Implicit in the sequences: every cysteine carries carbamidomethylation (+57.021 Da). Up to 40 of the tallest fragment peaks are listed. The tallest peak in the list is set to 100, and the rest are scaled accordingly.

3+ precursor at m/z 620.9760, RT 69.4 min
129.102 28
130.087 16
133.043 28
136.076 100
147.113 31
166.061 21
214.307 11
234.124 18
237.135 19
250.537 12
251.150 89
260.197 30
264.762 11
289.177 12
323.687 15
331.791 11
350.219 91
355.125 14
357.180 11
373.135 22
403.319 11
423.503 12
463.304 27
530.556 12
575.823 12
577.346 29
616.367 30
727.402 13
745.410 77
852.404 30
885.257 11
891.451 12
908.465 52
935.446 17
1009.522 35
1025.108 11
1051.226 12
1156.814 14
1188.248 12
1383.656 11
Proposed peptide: IHVINCDTYEENILK (secure, 99%)
Molecular formula: C81H129N21O27S
Calculated mass: 1859.9087 Da
Matched intensity: 79%
Bond coverage: 10 of 14
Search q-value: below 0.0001
Precursor neutral mass: 1859.906 Da
Order not shown by the fragments: I1-H2, C6-D7, E11-I13
Fragment ions:
129.102 28 y1-H2O
130.087 16 y1-NH3
133.043 28 imm C(cam)
136.076 100 imm Y
147.113 31 y1
166.061 21 unassigned
214.307 11 unassigned
234.124 18 unassigned
237.135 19 internal HV
250.537 12 unassigned
251.150 89 b2
260.197 30 y2
264.762 11 unassigned
289.177 12 b5++
323.687 15 unassigned
331.791 11 unassigned
350.219 91 b3
355.125 14 internal EEN-H2O
357.180 11 internal ENI
373.135 22 internal EEN
403.319 11 unassigned
423.503 12 unassigned
463.304 27 b4
530.556 12 unassigned
575.823 12 unassigned
577.346 29 b5
616.367 30 y5
727.402 13 y6-H2O
745.410 77 y6
852.404 30 b7
885.257 11 unassigned
891.451 12 y7-NH3
908.465 52 y7
935.446 17 b8-H2O
1009.522 35 y8
1025.108 11 unassigned
1051.226 12 unassigned
1156.814 14 unassigned
1188.248 12 unassigned
1383.656 11 unassigned

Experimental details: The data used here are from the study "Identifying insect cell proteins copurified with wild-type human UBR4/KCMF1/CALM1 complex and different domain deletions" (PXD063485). Sample source (organism): Trichoplusia ni. Sample details: strain: High Five cells; material: purified recombinant human UBR4/KCMF1/CALM1 complex with copurified insect proteins; extract: HisTrap affinity and size-exclusion purification. Proteins were proteolysed with trypsin. Tandem mass spectra were obtained on Orbitrap Exploris 480 by means of HCD fragmentation.